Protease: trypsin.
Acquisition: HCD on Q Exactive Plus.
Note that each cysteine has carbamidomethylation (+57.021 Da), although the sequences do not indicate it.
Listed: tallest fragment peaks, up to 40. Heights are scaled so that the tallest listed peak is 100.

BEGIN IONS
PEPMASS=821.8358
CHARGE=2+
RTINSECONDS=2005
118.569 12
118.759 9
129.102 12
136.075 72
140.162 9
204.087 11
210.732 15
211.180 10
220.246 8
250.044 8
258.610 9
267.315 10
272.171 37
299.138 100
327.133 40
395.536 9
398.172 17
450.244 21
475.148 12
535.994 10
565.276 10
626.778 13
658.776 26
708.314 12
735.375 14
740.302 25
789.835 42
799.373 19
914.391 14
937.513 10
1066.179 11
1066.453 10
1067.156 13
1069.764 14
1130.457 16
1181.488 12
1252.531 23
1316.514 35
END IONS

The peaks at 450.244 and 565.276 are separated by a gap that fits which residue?
The difference is 115.032, which corresponds to aspartate (D), residue mass 115.027.

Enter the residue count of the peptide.
Peptide length = 13 residues.

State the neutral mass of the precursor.
Result 1641.657 Da; calc: (m/z − 1.00728) × 2.

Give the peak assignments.
y1-H2O	129.102
imm Y	136.075
a2	299.138
b2	327.133
b3	398.172
y3	450.244
y4	565.276
y11 2+	658.776
y6-CH4SO	735.375
y12 2+	740.302
parent-CH4SO 2+	789.835
y6	799.373
y7	914.391
y9	1130.457
y11-CH4SO	1252.531

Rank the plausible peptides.
YYADSEDAYDM[Oxidation]RK
Assignment confidence: high
Competing matches: -

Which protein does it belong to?
N-acetyltransferase domain-containing protein (AXG93_1040s1200, A0A176VI34), residues 212 to 224 (other genes whose proteins hold it: 1).

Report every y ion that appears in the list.
y3, y4, y6, y7, y9, y11 and y12.

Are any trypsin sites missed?
Count: 1. Location: after R12.

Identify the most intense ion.
Peak m/z 299.138 -> a2: the first 2 residues (YY), charge 1+, minus CO.